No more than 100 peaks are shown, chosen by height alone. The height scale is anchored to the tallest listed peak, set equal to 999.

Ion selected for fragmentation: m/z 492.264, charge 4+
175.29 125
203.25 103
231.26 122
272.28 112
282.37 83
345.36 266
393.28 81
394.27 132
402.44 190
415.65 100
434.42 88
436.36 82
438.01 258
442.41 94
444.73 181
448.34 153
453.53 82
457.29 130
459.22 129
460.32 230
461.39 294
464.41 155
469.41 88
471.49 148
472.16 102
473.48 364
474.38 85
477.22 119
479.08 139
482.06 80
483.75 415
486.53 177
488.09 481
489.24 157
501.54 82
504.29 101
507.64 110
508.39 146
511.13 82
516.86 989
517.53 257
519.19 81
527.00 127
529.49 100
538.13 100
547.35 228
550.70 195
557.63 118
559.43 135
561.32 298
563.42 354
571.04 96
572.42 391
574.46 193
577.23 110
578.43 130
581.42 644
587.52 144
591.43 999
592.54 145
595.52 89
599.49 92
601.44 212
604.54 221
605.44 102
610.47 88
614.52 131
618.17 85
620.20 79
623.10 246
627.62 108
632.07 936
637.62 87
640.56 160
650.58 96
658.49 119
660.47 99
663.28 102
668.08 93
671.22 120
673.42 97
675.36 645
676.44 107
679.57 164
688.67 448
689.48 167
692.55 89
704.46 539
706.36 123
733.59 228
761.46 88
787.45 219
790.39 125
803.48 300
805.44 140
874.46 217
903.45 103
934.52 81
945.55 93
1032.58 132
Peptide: SRFTVLTESAAKNTDAVR
Confidence: 99%
Modifications: none
Molecular formula: C83H140N26O29
Monoisotopic mass: 1965.0280 Da
Bond coverage: 12 of 17
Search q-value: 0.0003
Source protein: Neurofilament light polypeptide (NEFL, A0ABM5EP57)
Protein positions: 292-309
Taxon: Pogona vitticeps
Measured neutral mass: 1965.027 Da
Peak identities: 175.29 = y1 +R; 345.36 = y3 +AV; 460.32 = y4 +D; 561.32 = y5 +T; 675.36 = y6 +N; 803.48 = y7 +K; 874.46 = y8 +A; 945.55 = y9 +A; 473.48 = y9^2+; 1032.58 = y10 +S; 516.86 = y10^2+; 581.42 = y11^2+ +E; 632.07 = y12^2+ +T; 688.67 = y13^2+ +L; 591.43 = b5; 704.46 = b6 +L; 805.44 = b7 +T; 934.52 = b8 +E; 787.45 = b7-H2O; 563.42 = a5; 488.09 = precursor-H2O^4+; 592.54 = b5 13C; 676.44 = y6 13C

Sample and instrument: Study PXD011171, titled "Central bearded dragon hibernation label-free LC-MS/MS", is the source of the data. Species sampled: Pogona vitticeps. The proteins were cleaved with trypsin. Acquisition instrument: Orbitrap Fusion Lumos. Fragment masses are of low resolution, good to about 0.5 m/z.